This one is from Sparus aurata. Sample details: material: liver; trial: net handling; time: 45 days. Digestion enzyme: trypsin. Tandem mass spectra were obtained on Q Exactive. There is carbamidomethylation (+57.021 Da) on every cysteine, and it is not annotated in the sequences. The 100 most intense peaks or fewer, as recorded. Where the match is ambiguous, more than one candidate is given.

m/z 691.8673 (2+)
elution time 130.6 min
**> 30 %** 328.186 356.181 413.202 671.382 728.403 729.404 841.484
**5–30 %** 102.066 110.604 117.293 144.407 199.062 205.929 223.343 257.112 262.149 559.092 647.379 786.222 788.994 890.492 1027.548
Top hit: (fo)-IDVGEIGPQALSR
Certainty: 90%
Not ruled out: -
Mods: formylation on the N-terminus
Calculated mass: 1381.7201 Da
Error: -0.1 ppm
Intensity explained: 74%
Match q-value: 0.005
Identified fragments: y2 (262.149), y6 (671.382), y7 (728.403), y8 (841.484), y10 (1027.548), b2 (257.112), b3 (356.181), b4 (413.202), a3 (328.186), y7 iso1 (729.404)